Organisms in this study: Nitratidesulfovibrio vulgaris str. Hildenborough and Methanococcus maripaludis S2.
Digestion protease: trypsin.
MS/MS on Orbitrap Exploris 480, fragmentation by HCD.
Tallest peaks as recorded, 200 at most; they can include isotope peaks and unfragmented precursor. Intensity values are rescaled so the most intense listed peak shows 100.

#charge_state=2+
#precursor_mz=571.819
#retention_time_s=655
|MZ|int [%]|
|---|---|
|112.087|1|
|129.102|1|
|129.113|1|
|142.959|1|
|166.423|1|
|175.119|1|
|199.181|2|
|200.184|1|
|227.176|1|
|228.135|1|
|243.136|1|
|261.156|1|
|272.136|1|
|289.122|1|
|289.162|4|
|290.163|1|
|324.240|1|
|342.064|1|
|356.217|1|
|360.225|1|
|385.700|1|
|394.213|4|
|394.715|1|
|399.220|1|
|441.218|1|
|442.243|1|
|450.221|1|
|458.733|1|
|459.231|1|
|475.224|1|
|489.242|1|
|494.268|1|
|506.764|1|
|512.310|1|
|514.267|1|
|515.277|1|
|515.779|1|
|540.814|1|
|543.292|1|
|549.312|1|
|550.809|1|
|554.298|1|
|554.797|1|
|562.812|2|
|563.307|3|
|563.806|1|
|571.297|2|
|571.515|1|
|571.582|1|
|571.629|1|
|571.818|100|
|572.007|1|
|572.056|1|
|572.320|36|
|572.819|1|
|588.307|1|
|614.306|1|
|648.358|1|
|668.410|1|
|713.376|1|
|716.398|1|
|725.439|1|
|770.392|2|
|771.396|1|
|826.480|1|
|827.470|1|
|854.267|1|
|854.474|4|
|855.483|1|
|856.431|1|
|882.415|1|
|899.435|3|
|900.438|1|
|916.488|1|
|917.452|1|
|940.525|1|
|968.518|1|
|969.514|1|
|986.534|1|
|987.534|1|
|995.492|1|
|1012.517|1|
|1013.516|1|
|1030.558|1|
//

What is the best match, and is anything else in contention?
ILEGVRGENR (confidence 99%)

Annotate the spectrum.
112.087 (Imm-R-NH3); 129.113 (Imm-R); 175.119 (y1); 199.181 (a2); 200.184 (a2 isotope); 227.176 (b2); 243.136 (internal LE); 272.136 (y2-NH3); 289.162 (y2); 290.163 (y2 isotope); 356.217 (b3); 385.700 (y7-NH3++); 394.213 (y7++); 394.715 (y7++ isotope); 442.243 (internal EGVR); 450.221 (y8-NH3++); 458.733 (y8++); 459.231 (y8++ isotope); 475.224 (y4); 506.764 (y9-NH3++); 512.310 (b5); 515.277 (y9++); 515.779 (y9++ isotope); 562.812 (precursor-H2O++); 563.307 (precursor-NH3++); 563.806 (precursor-NH3++ isotope); 571.818 (precursor++); 572.320 (precursor++ isotope); 572.819 (precursor++ 2nd isotope); 614.306 (y5-NH3); 668.410 (b6); 713.376 (y6-NH3); 725.439 (b7); 770.392 (y7-NH3); 771.396 (y7-NH3 isotope); 826.480 (a8); 854.474 (b8); 855.483 (b8 isotope); 899.435 (y8-NH3); 900.438 (y8-NH3 isotope); 940.525 (a9); 968.518 (b9); 969.514 (b9 isotope); 1012.517 (y9-NH3); 1013.516 (y9-NH3 isotope)

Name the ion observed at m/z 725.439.
It is b7 at m/z 725.439: the first 7 residues (ILEGVRG), charge 1+.